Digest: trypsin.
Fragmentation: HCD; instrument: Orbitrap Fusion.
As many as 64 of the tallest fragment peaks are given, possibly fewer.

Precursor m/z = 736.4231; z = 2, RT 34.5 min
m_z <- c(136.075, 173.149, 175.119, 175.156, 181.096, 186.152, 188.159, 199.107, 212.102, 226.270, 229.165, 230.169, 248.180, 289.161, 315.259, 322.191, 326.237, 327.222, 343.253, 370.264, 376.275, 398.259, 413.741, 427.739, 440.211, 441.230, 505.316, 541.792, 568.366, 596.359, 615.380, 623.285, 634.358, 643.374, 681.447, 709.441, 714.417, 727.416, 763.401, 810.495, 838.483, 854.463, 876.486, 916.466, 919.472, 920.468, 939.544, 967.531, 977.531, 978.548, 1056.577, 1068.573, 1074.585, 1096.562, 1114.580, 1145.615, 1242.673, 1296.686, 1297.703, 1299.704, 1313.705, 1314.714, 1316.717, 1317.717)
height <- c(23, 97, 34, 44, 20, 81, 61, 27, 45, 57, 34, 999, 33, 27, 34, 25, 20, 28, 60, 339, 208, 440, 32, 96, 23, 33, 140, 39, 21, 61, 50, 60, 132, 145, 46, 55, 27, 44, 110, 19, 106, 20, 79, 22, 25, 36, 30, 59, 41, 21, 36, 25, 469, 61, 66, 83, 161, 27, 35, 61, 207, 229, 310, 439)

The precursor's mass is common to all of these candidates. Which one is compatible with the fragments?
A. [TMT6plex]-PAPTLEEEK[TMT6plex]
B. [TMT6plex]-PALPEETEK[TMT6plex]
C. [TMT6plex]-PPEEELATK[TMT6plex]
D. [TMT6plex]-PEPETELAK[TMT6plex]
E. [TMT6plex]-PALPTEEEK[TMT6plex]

Answer: A
Matched b and y fragment ions: 15 for A, 8 for B, 4 for C, 4 for D and 12 for E.

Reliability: 99%
Peaks accounted for:
  230.169 tag ion
  327.222 b1
  370.264 a2
  376.275 y1
  398.259 b2
  441.230 internal PTLE
  505.316 y2
  568.366 a4
  596.359 b4
  634.358 y3
  681.447 a5
  709.441 b5
  727.416 parent-H2O++
  763.401 y4
  810.495 a6
  838.483 b6
  876.486 y5
  967.531 b7
  977.531 y6
  1056.577 y7-H2O
  1068.573 a8
  1074.585 y7
  1096.562 b8
  1145.615 y8